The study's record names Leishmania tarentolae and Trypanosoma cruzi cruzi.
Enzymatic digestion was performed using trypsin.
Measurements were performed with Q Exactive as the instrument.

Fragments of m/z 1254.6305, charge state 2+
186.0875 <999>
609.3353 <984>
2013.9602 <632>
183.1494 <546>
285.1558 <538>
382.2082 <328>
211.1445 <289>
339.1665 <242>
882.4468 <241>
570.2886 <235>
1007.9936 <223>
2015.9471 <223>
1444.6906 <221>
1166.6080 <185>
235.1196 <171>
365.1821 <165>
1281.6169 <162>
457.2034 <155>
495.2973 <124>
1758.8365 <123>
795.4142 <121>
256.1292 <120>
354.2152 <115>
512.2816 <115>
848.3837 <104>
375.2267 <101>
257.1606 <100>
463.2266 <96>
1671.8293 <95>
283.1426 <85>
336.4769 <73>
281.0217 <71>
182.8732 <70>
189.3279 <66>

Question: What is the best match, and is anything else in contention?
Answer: ANVPIPGTSNIYDANVSWPHVEK
Confidence: 99%
Lower-ranked matches: -

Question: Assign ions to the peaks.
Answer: 186.0875 [b2] | 609.3353 [y5] | 2013.9602 [y18] | 183.1494 [internal-PI-CO] | 285.1558 [b3] | 382.2082 [b4] | 211.1445 [internal-PI] | 882.4468 [y7] | 570.2886 [internal-PGTSNI] | 1444.6906 [y12] | 1166.6080 [y10] | 235.1196 [internal-PH] | 365.1821 [b4-NH3] | 1281.6169 [y11] | 457.2034 [internal-PGTSN] | 495.2973 [b5] | 1758.8365 [y15] | 795.4142 [y6] | 256.1292 [internal-PGT] | 354.2152 [a4] | 512.2816 [y4] | 375.2267 [y3] | 257.1606 [a3] | 463.2266 [internal-PHVE] | 1671.8293 [y14]

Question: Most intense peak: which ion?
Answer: The peak at m/z 186.0875 comes from b2, that is, the first 2 residues (AN), charge 1+.